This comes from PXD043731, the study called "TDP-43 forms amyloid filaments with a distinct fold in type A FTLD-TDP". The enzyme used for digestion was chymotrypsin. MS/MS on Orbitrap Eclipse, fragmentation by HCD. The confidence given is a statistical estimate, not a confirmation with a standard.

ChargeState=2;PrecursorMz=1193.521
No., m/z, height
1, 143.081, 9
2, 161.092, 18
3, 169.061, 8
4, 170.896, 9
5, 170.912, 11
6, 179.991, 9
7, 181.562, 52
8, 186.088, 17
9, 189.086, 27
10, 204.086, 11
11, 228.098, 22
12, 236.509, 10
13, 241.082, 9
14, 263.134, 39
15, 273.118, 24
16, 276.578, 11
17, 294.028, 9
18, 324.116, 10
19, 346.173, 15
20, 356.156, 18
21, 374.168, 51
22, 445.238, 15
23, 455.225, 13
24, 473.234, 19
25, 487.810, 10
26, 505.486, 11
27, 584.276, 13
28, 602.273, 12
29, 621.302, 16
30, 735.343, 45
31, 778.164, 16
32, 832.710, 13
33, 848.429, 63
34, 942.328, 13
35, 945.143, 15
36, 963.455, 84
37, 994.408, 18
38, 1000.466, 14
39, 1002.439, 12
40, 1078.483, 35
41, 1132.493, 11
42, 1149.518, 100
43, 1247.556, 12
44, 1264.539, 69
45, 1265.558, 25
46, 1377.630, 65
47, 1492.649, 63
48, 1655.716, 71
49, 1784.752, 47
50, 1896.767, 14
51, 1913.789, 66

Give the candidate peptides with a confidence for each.
TSGQVEEYDLDADDINSRVEM
Confidence in the match: 99%

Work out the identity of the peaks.
161.092 -> a2, 186.088 -> internal GQ, 189.086 -> b2, 228.098 -> b3-H2O, 273.118 -> internal SGQ, 346.173 -> a4, 356.156 -> b4-H2O, 374.168 -> b4, 445.238 -> a5, 455.225 -> b5-H2O, 473.234 -> b5, 602.273 -> b6, 621.302 -> y5, 735.343 -> y6, 848.429 -> y7, 963.455 -> y8, 1078.483 -> y9, 1132.493 -> y10-NH3, 1149.518 -> y10, 1264.539 -> y11, 1377.630 -> y12, 1492.649 -> y13, 1655.716 -> y14, 1784.752 -> y15, 1896.767 -> y16-NH3, 1913.789 -> y16

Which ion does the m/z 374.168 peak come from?
Peak m/z 374.168 -> b4: the first 4 residues (TSGQ), charge 1+.

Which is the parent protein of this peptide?
Aquaporin-1 (AQP1, P29972), residues 246 to 266.

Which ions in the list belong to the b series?
b2, b4, b5 and b6.

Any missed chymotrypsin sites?
2, namely after Y8 and L10.